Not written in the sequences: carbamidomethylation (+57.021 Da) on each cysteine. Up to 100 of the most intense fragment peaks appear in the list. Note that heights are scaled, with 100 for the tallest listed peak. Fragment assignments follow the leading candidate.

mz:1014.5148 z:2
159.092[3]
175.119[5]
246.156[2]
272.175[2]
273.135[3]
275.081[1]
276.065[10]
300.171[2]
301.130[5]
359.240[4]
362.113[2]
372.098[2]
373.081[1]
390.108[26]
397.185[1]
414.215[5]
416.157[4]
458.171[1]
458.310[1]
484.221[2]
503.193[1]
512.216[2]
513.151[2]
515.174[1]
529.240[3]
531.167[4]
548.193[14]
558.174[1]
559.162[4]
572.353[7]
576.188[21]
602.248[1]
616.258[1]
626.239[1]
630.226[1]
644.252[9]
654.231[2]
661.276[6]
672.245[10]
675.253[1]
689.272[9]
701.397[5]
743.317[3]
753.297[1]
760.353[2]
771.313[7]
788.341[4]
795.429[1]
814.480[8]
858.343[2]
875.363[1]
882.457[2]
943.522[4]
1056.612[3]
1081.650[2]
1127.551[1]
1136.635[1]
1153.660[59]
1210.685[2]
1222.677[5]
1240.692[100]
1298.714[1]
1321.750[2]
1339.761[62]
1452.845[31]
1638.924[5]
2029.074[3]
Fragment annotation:
175.119 y1+
246.156 y2+
359.240 y3+
458.310 y4+
572.353 y5+
701.397 y6+
814.480 y7+
943.522 y8+
1056.612 y9+
1153.660 y10+
1240.692 y11+
1339.761 y12+
1452.845 y13+
1638.924 y14+
276.065 b2+
390.108 b3+
576.188 b4+
689.272 b5+
788.341 b6+
1136.635 y10-NH3+
1222.677 y11-H2O+
1321.750 y12-H2O+
372.098 b3-H2O+
373.081 b3-NH3+
558.174 b4-H2O+
559.162 b4-NH3+
672.245 b5-NH3+
771.313 b6-NH3+
858.343 b7-NH3+
362.113 a3+
548.193 a4+
661.276 a5+
272.175 internal-WL-CO
273.135 internal-NW-CO
300.171 internal-WL
301.130 internal-NW
414.215 internal-NWL
416.157 internal-DNW
529.240 internal-DNWL
159.092 immonium W
Peptide: CDNWLVSPLEIENVLAR (secure, 99%)
Mods: only the fixed ones
Formula: C89H142N24O28S
Backbone bonds with an ion: 15 of 16
Protein match: Long-chain-fatty-acid--CoA ligase (lcfB1, A0ABY3YSN3)
Position in protein: 436-452
Measured neutral mass: 2027.015 Da
Residues the ladder does not order: C1-D2

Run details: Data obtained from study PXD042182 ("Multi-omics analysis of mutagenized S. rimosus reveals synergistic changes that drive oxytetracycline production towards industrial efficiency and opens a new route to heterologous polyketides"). The sample is from Streptomyces rimosus subsp. rimosus. Conditions of this sample: material: cells. Digested with trypsin. MS instrument: Q Exactive HF. Fragments with a clear isotope pattern were recalculated as singly charged ions.